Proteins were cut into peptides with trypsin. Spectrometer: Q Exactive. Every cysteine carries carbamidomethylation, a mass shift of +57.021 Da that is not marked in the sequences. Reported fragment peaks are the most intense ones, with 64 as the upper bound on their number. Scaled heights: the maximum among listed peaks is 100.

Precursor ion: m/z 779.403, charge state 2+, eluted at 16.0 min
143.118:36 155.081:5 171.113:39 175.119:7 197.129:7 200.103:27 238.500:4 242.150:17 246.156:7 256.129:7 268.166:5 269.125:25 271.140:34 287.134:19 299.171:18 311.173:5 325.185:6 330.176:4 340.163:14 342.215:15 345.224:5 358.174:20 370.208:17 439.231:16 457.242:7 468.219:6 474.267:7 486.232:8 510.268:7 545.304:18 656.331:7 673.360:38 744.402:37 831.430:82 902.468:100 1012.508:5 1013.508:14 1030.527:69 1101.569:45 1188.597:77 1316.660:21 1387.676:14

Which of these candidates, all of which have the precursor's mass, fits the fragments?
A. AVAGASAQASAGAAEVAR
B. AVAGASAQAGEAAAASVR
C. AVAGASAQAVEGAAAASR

Best fit: A
Ion types: b and y; matched: 20 for A, 14 for B and 15 for C.

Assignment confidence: 0.99
Annotation: 143.12: a2; 171.11: b2; 175.12: y1; 200.10: internal AQ; 242.15: b3; 246.16: y2; 269.13: internal SAQ-H2O; 271.14: internal AQA; 287.13: internal SAQ; 299.17: b4; 342.22: a5; 345.22: y3; 358.17: internal ASAQ; 370.21: b5; 439.23: b6-H2O; 457.24: b6; 474.27: y4; 510.27: b7-H2O; 545.30: y5; 656.33: b8; 673.36: y7; 744.40: y8; 831.43: y9; 902.47: y10; 1012.51: y11-H2O; 1013.51: b13; 1030.53: y11; 1101.57: y12; 1188.60: y13; 1316.66: y15